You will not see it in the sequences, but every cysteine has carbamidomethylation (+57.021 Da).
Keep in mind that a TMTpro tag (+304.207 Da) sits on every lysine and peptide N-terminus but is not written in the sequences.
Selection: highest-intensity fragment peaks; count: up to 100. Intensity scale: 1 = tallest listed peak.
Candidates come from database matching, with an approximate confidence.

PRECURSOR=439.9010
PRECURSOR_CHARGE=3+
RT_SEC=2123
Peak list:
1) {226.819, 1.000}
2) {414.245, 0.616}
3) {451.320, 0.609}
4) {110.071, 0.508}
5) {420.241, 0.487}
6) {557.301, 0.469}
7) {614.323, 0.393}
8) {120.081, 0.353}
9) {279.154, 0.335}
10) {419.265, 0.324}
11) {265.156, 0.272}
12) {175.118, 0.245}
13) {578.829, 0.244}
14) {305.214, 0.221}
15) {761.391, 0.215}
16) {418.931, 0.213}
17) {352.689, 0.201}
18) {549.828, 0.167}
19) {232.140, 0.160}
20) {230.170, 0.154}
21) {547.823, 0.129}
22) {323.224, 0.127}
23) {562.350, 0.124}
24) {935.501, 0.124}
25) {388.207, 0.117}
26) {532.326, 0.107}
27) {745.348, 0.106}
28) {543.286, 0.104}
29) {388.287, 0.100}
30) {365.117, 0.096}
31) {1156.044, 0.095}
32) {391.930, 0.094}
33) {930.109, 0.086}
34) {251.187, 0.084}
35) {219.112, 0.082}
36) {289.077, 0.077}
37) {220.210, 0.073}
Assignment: N[+0.9840]HFAEPAAR, probability 99%
Chemical formula: C52[13C]7H89N15[15N]2O17
Calculated mass: 1316.6798 Da
Mass error: +1.0 ppm
Measured neutral mass: 1316.681 Da
Peak identities: 110.071 imm. H | 120.081 imm. F | 175.118 y1 | 219.112 internal FA | 279.154 b2 2+ | 305.214 tag ion | 352.689 b3 2+ | 388.207 b4 2+ | 414.245 y4 | 420.241 b1 | 543.286 y5 | 557.301 b2 | 614.323 y6 | 761.391 y7

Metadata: The digesting enzyme was trypsin. Measurements were performed with Orbitrap Fusion Lumos as the instrument.